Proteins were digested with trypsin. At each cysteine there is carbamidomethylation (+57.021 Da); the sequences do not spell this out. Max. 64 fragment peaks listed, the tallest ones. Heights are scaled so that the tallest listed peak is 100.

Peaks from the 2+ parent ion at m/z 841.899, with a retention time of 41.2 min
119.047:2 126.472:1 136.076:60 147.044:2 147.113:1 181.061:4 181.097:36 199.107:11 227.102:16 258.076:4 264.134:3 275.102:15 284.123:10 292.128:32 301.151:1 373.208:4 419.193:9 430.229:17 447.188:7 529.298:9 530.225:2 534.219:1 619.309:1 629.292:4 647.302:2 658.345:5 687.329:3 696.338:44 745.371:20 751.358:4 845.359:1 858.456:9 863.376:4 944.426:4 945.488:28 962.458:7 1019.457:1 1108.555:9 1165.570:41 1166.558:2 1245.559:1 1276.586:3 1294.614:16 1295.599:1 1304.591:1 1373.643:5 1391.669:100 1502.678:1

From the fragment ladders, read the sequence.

Precursor (2+) at m/z 841.899: neutral mass 1681.783 Da.

y series from the C-terminal end, starting value H2O + H+ (19.018):
y1 147.113: +128.095 = K
y3 373.208: +226.095 = a gap that could be E + P
y4 430.229: +57.021 = G
y5 529.298: +99.069 = V
y6 658.345: +129.047 = E
y7 745.371: +87.026 = S
y8 858.456: +113.085 = L/I
y9 945.488: +87.032 = S
y10 1108.555: +163.067 = Y
y11 1165.570: +57.015 = G
y12 1294.614: +129.044 = E
y13 1391.669: +97.055 = P
MH+ minus the last y ion: 291.12 = a gap that could be Q + Y

What the steps support is (291.12 Da)PEGYSLSEVG(226.095 Da)K; they leave the rest open. Each L may be isoleucine.

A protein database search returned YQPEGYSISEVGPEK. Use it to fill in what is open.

291.12 = YQ (calculated 291.122)
226.095 = PE (calculated 226.095)
Its calculated mass is 1681.784 Da, and the precursor gives 1681.783.

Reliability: 99%
Annotation:
y1: 147.113
y3: 373.208
y4: 430.229
y5: 529.298
y6: 658.345
y7: 745.371
y8: 858.456
y9: 945.488
y10: 1108.555
y11: 1165.570
y12: 1294.614
y13: 1391.669
y13++: 696.338
b2: 292.128
y13-H2O++: 687.329
y14-H2O++: 751.358
b2-NH3: 275.102
a2: 264.134
internal-PE-CO: 199.107
internal-PE: 227.102
internal-PEG: 284.123
internal-PEGY: 447.188
internal-PEGYS: 534.219
internal-PEGYSI: 647.302
imm(Y): 136.076